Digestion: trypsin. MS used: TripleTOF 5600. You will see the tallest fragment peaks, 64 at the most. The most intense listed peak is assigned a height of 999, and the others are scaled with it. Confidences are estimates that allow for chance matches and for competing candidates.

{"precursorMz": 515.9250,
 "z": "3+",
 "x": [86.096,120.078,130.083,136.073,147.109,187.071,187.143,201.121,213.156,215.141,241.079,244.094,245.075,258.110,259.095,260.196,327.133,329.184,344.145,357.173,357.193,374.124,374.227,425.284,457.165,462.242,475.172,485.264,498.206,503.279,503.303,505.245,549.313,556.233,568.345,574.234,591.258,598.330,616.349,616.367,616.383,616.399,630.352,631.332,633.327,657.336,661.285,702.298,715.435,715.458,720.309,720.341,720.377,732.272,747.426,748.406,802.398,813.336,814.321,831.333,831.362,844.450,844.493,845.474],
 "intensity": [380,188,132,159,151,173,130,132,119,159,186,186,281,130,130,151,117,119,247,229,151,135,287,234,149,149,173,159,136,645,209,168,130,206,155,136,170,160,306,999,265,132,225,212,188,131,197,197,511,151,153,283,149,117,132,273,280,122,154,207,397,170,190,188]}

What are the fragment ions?
260.196 → y2
503.279 → y4
616.367 → y5
715.435 → y6
844.493 → y7
344.145 → b3
574.234 → b5
702.298 → b6
831.333 → b7
485.264 → y4-H2O
657.336 → y11-H2O++
556.233 → b5-H2O
813.336 → b7-H2O
814.321 → b7-NH3
86.096 → L/I immonium

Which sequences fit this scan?
VDEETQEVLENLK
Match confidence: secure, 99%

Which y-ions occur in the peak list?
y2, y4, y5, y6 and y7.

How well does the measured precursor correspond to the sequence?
The calculated m/z comes out at 515.9263, for an error of -2.5 ppm.